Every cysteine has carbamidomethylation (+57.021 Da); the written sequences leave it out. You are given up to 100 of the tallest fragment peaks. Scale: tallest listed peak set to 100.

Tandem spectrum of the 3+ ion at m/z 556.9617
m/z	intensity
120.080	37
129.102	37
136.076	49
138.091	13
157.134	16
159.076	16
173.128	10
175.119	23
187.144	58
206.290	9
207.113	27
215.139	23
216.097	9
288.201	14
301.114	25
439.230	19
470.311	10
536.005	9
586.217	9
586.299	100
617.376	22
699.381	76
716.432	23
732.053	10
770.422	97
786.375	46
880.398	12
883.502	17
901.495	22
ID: NTGKAEGQIALFTYR
Chance of being right: 0.99
Mods: none; Chemical formula: C74H117N21O23; Matched intensity: 58%; Bonds covered: 7 of 14; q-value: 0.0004; Organism: Flavobacterium johnsoniae; Precursor neutral mass: 1667.863 Da
Interpreted peaks:
| m/z | ion |
|---|---|
| 586.299 | y4 |
| 770.422 | y6 |
| 699.381 | y5 |
| 136.076 | imm. Y |
| 786.375 | b8 |
| 120.080 | imm. F |
| 175.119 | y1 |
| 439.230 | y3 |
| 883.502 | y7 |
| 159.076 | internal TG |
| 216.097 | b2 |

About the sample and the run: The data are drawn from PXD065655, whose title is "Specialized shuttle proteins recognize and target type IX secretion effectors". The biological material was derived from Flavobacterium johnsoniae. The sample: strain: CJ1827 (streptomycin-resistant derivative of ATCC 17061); material: cell lysate; medium: Casitone Yeast Extract (CYE); extract: anti-GFP co-immunoprecipitation after DSSO cross-linking. The proteins underwent trypsin digestion. Instrument | Q Exactive Plus. Fragment peaks have been charge-reduced to 1+ wherever their charge could be determined.